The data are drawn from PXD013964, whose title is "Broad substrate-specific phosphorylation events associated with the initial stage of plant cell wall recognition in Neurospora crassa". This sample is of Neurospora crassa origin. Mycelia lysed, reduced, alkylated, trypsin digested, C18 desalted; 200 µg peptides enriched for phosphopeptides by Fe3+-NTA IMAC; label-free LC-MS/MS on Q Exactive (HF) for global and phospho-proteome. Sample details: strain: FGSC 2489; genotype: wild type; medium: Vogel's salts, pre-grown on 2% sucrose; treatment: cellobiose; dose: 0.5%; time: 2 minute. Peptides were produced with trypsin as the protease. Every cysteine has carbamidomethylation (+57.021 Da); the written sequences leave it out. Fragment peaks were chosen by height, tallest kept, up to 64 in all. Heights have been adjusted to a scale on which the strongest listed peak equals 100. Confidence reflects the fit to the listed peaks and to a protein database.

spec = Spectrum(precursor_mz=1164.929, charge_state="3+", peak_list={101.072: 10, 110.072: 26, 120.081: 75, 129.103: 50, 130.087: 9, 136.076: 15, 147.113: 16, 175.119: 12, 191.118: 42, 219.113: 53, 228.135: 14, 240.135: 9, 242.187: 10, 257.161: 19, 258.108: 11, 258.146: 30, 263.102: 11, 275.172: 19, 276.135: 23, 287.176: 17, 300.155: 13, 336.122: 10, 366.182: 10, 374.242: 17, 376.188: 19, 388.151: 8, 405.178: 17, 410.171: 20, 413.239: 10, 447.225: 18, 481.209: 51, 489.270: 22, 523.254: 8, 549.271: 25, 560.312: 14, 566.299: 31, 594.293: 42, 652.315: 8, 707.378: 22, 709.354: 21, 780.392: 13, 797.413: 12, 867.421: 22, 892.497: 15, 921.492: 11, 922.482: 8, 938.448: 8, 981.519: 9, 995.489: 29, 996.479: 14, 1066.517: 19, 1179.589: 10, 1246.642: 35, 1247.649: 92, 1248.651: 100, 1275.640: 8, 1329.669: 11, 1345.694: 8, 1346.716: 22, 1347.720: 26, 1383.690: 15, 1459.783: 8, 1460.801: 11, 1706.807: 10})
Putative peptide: AFFDLLKGPTANIDAIVGHEGFLAGASAGYDVQK, 99%
Molecular formula: C160H242N40O48; Calculated mass: 3491.7725 Da; Share of listed intensity explained: 63%; Bonds covered: 20 of 33; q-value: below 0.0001; Taxon: Neurospora crassa
Marked peaks: 147.11 y1+ +K, 275.17 y2+ +Q, 374.24 y3+ +V, 489.27 y4+ +D, 709.35 y6+ +GY, 780.39 y7+ +A, 867.42 y8+ +S, 938.45 y9+ +A, 995.49 y10+ +G, 1066.52 y11+ +A, 1179.59 y12+ +L, 1383.69 y14+ +GF, 1706.81 y17+ +GHE, 1329.67 y27++, 219.11 b2+ +AF, 366.18 b3+ +F, 481.21 b4+ +D, 594.29 b5+ +L, 707.38 b6+ +L, 892.50 b8+ +KG, 129.10 y1-H2O+, 130.09 y1-NH3+, 257.16 y2-H2O+, 258.15 y2-NH3+, 191.12 a2+, 566.30 a5+, 228.14 int(NI), 242.19 int(LK), 263.10 int(FD), 300.16 int(IDA), 336.12 int(GYD), 376.19 int(FDL), 410.17 int(FFD), 413.24 int(IDAI), 447.23 int(EGFL), 523.25 int(FFDL), 101.07 imm. Q, 110.07 imm. H, 120.08 imm. F, 136.08 imm. Y